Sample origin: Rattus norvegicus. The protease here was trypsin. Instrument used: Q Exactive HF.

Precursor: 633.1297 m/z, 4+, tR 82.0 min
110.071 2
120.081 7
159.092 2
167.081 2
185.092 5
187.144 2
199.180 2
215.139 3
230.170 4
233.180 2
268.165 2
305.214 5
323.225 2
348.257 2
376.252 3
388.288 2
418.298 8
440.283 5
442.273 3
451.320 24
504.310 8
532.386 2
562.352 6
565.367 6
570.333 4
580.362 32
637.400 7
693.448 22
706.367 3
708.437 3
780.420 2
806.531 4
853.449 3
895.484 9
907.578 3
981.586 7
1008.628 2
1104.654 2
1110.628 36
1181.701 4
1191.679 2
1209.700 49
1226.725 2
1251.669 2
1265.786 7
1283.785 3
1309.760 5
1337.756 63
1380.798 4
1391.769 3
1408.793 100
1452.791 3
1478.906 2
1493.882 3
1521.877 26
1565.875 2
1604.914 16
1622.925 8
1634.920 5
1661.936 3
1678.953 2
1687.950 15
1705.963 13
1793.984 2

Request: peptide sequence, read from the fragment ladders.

Taking the precursor at m/z 633.1297 with its charge of 4+, we get a neutral mass of 2528.490 Da.

For the y series, read from the C-terminus and start from water plus a proton (19.018):
y1 451.320: +432.302 = K(+304.21)
y2 580.362: +129.042 = E
y3 693.448: +113.086 = L/I
y4 806.531: +113.083 = L/I
y5 907.578: +101.047 = T
y6 1008.628: +101.050 = T
MH+ exceeds the last y ion by 1520.87, corresponding to an open gap

The b-ion series, read from the N-terminus, with a start of 1.007 (one proton):
b? 981.586: +980.579 = an open gap
b? 1110.628: +129.042 = E
b? 1209.700: +99.072 = V
b? 1337.756: +128.056 = Q
b? 1408.793: +71.037 = A
b? 1521.877: +113.084 = L/I
b? 1622.925: +101.048 = T

The steps fix (980.579 Da)EVQALTTLLEK[TMTpro], where a mass stands for residues that they leave open. Read L as L or I.

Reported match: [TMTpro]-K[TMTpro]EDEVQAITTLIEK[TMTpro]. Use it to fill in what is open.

- [TMTpro]-K[TMTpro]ED: calculated 980.579, observed 980.579
Peptide mass: 2528.488 Da (calculated).

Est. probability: 99%
Identified fragments: 187.144 int(IT-CO) | 215.139 int(IT) | 305.214 cleaved tag | 451.320 y1 | 562.352 y2-H2O | 580.362 y2 | 693.448 y3 | 806.531 y4 | 907.578 y5 | 981.586 b3 | 1008.628 y6 | 1110.628 b4 | 1181.701 a5 | 1191.679 b5-H2O | 1209.700 b5 | 1309.760 a6 | 1337.756 b6 | 1380.798 a7 | 1391.769 b7-NH3 | 1408.793 b7 | 1493.882 a8 | 1521.877 b8 | 1604.914 b9-H2O | 1622.925 b9 | 1705.963 b10-H2O